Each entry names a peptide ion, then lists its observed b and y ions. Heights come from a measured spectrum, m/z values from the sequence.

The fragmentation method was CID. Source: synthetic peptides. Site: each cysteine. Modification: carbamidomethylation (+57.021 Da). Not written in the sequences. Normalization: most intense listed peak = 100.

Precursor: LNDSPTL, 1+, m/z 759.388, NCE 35
228.134=1.0 (b2)
233.150=4.0 (y2)
330.202=100.0 (y3)
343.161=2.0 (b3)
417.234=16.0 (y4)
430.193=27.0 (b4)
527.246=9.0 (b5)
532.261=7.0 (y5)
628.294=34.0 (b6)
646.304=6.0 (y6)

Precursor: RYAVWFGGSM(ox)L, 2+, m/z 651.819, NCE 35
279.137=10.0 (y2)
320.172=4.0 (b2)
366.169=9.0 (y3)
391.209=15.0 (b3)
423.191=6.0 (y4)
440.727=2.0 (b7++)
469.238=1.0 (b8++)
480.212=48.0 (y5)
490.277=100.0 (b4)
512.754=8.0 (b9++)
586.271=67.0 (b10++)
627.281=83.0 (y6)
676.357=100.0 (b5)
813.360=77.0 (y7)
823.425=73.0 (b6)
880.446=15.0 (b7)
912.428=14.0 (y8)
937.468=15.0 (b8)
983.466=2.0 (y9)
1024.500=20.0 (b9)
1171.535=4.0 (b10)

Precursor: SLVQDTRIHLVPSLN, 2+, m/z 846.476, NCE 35
430.230=34.0 (y4)
525.788=3.0 (b9++)
529.298=10.0 (y5)
582.330=8.0 (b10++)
631.864=10.0 (b11++)
632.854=7.0 (y11++)
680.391=2.0 (b12++)
696.883=2.0 (y12++)
723.907=4.0 (b13++)
746.418=3.0 (y13++)
779.441=8.0 (y7)
780.449=16.0 (b14++)
800.426=3.0 (b7)
802.960=3.0 (y14++)
913.510=6.0 (b8)
1050.569=8.0 (b9)
1149.674=3.0 (y10)
1163.653=18.0 (b10)
1262.722=100.0 (b11)
1264.701=4.0 (y11)

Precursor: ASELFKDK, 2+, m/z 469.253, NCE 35
147.113=10.9 (y1)
159.076=14.6 (b2)
262.140=20.0 (y2)
288.119=29.1 (b3)
325.697=3.6 (y5++)
338.687=5.5 (b6++)
390.235=74.6 (y3)
401.203=16.4 (b4)
433.735=87.3 (y7++)
537.303=100.0 (y4)
548.271=10.9 (b5)
650.387=80.0 (y5)
676.366=3.6 (b6)
779.430=45.5 (y6)
791.393=40.0 (b7)
866.462=5.5 (y7)

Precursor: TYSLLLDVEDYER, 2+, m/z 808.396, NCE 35
265.118=4.0 (b2)
304.162=4.0 (y2)
352.150=3.0 (b3)
465.234=4.0 (b4)
467.225=11.0 (y3)
576.283=1.0 (y9++)
578.318=16.0 (b5)
582.252=30.0 (y4)
676.341=7.0 (y11++)
691.403=19.0 (b6)
711.294=49.0 (y5)
757.872=2.0 (y12++)
905.498=15.0 (b8)
925.390=100.0 (y7)
1034.540=10.0 (b9)
1038.474=89.0 (y8)
1149.567=5.0 (b10)
1151.558=32.0 (y9)
1264.642=8.0 (y10)
1312.631=4.0 (b11)
1351.674=15.0 (y11)
1441.673=4.0 (b12)